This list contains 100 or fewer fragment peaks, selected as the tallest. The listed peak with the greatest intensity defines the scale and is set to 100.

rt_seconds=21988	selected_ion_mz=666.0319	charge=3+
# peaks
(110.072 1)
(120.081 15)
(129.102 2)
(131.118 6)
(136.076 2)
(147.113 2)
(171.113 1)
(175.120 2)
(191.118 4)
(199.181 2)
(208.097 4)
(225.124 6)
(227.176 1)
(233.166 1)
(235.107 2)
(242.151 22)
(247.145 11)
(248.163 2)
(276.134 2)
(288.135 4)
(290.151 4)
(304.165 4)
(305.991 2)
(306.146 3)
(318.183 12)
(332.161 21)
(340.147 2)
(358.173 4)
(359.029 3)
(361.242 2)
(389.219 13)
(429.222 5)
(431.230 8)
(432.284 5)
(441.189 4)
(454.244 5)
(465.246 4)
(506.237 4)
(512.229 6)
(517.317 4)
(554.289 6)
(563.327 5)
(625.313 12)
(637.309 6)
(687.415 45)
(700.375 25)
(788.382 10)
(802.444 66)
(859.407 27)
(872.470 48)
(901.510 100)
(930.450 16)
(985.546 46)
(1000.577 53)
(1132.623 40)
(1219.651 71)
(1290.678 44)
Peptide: LQFVAFASFIATHMAITK
Conf.: 0.99
Modified residues: none | Molecular formula: C95H146N22O23S | Calculated mass: 1995.0652 Da | Intensity explained: 48% | Protein match: Uncharacterized protein (BN1205_089150, B9Q1K1) | Species: Toxoplasma gondii
Explained peaks:
mz,ion
147.113,y1+
248.163,y2+
361.242,y3+
432.284,y4+
563.327,y5+
700.375,y6+
872.470,y8+
985.546,y9+
1132.623,y10+
1219.651,y11+
1290.678,y12+
242.151,b2+
389.219,b3+
129.102,y1-H2O+
225.124,b2-NH3+
171.113,internal-VA
235.107,internal-SF
247.145,internal-FV
276.134,internal-QF
288.135,internal-FAS-H2O
290.151,internal-AFA
306.146,internal-FAS
318.183,internal-FVA
340.147,internal-HMA
441.189,internal-ATHM
110.072,immonium H
120.081,immonium F

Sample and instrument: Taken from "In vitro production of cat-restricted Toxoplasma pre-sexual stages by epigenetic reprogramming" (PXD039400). The study covers Homo sapiens and Toxoplasma gondii RH. Sample details: strain: RH AP2XII-1 mAID / AP2XI-2 mAID; material: infected human foreskin fibroblast cells; genotype: AP2XII-1 and AP2XI-2 conditional double knockdown (auxin-inducible degron); treatment: indole-3-acetic acid (AP2 depletion); time: 48 h; medium: DMEM with 10% fetal bovine serum. The digest was prepared with trypsin. These spectra were measured on Q Exactive HF.